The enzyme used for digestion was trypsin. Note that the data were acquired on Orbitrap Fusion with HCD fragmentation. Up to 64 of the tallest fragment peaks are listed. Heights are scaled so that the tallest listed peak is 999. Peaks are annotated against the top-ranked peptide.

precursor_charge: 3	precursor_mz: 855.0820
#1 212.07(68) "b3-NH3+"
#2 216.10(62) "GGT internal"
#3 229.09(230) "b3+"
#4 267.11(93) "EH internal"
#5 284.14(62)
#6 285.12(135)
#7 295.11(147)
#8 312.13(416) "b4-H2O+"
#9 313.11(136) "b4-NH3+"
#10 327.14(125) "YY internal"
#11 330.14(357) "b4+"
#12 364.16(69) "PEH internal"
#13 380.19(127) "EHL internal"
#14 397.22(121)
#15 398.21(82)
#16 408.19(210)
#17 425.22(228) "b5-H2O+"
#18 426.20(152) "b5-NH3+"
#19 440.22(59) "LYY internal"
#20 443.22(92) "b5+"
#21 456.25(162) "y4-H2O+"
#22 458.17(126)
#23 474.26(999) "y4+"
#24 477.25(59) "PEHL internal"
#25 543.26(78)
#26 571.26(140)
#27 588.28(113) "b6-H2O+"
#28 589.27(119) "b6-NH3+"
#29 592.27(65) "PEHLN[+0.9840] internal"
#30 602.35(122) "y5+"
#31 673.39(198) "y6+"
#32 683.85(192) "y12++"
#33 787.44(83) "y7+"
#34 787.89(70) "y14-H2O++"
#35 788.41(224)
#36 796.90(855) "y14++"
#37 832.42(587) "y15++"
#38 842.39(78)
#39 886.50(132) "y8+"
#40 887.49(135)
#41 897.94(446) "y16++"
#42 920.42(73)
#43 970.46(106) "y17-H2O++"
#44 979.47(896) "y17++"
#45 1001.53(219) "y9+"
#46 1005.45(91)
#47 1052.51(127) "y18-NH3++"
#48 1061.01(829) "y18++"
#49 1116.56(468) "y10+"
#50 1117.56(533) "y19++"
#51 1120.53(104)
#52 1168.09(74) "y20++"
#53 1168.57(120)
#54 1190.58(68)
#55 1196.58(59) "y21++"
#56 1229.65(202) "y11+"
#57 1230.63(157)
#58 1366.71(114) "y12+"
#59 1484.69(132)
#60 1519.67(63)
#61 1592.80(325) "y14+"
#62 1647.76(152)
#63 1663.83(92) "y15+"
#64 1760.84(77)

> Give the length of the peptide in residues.
Peptide length = 23 residues.

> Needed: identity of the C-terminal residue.
Lysine, written K.

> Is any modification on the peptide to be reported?
Yes, the peptide carries deamidation on N14.

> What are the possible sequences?
NGGTLYYMAPEHLN[+0.9840]DVNAKPTEK - 95%

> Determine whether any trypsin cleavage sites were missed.
None.

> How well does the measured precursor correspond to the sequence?
The error is +7.1 ppm relative to the theoretical m/z of 855.0760.

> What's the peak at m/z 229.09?
You are looking at b3+ at m/z 229.09, which corresponds to the first 3 residues (NGG), charge 1+.

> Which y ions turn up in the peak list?
y4, y5, y6, y7, y8, y9, y10, y11, y12, y14, y15, y16, y17, y18, y19, y20 and y21.